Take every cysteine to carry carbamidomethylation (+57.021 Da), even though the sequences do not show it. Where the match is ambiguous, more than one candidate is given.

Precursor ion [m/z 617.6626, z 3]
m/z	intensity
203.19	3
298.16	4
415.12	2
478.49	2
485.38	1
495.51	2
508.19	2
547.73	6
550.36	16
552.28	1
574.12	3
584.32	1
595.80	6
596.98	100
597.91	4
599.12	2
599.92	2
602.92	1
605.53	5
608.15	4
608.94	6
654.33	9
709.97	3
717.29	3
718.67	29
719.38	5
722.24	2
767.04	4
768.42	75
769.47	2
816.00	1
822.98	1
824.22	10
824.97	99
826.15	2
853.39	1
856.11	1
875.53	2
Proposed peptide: TTIVENVGSVEGLAYHR(+6)
P(correct): 99%
PTMs: a heavy SILAC label on R17 | Monoisotopic mass: 1849.9630 Da | Mass error: +1.6 ppm | Matched intensity: 82% | Bonds covered: 6 of 16 | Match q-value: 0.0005
Annotation:
547.73	y10^2
596.98	y11^2
654.33	y12^2
718.67	y13^2
768.42	y14^2
824.97	y15^2
550.36	y15^3
203.19	b2
709.97	y13-H2O^2
298.16	b3-H2O

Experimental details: The biological source of the sample is Mus musculus. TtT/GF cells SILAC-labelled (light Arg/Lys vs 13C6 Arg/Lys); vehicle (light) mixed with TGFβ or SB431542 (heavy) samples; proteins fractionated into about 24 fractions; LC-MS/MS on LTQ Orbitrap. Recorded for this sample: strain: TtT/GF; material: cultured cells; silac mix: vehicle (light) and TGFβ (heavy); fraction: fraction 9. Proteins were digested with trypsin. The spectra were recorded on LTQ Orbitrap. The fragment scans are low resolution (about ±0.5 m/z).